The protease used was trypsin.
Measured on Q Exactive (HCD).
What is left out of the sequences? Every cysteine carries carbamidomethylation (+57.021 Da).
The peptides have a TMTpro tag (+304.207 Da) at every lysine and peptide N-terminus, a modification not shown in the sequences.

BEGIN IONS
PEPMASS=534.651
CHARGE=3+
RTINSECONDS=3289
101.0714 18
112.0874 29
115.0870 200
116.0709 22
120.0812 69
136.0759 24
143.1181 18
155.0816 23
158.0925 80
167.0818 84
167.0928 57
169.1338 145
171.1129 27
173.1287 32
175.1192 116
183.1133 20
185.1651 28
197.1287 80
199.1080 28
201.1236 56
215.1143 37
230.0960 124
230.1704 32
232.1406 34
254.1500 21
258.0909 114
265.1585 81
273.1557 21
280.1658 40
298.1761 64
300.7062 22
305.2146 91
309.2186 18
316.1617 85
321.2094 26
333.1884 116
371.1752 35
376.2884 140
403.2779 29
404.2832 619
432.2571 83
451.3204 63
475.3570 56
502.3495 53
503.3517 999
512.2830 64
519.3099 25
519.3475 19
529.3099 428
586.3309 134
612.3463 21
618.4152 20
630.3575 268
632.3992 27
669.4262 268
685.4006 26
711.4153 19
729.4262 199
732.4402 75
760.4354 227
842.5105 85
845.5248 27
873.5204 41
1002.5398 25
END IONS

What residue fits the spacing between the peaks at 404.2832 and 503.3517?
Between the peaks lies a gap of 99.0685, matching valine (V), for which the residue mass is 99.0684.

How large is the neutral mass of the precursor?
1600.931 Da. Working: subtract the proton mass 1.00728 from the m/z, then multiply by 3.

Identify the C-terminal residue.
R (arginine).

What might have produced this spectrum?
  VVPCLVTPVTGR | 99%

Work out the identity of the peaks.
112.0874 imm(R-NH3); 158.0925 y1-NH3; 169.1338 internal-VP-CO; 171.1129 internal-TP-CO; 173.1287 internal-VT-CO; 175.1192 y1; 183.1133 internal-VT-H2O; 197.1287 internal-VP; 199.1080 internal-TP; 201.1236 internal-VT; 215.1143 y2-NH3; 230.0960 internal-PC-CO; 232.1406 y2; 258.0909 internal-PC; 265.1585 y5^2; 280.1658 internal-VTP-H2O; 298.1761 internal-VTP; 305.2146 intact tag; 316.1617 y3-NH3; 333.1884 y3; 371.1752 internal-PCL; 376.2884 a1; 404.2832 b1; 432.2571 y4; 475.3570 a2; 503.3517 b2; 512.2830 y5-NH3; 529.3099 y5; 612.3463 y6-H2O; 630.3575 y6; 711.4153 y7-H2O; 729.4262 y7; 732.4402 a4; 760.4354 b4; 842.5105 y8; 845.5248 a5; 873.5204 b5; 1002.5398 y9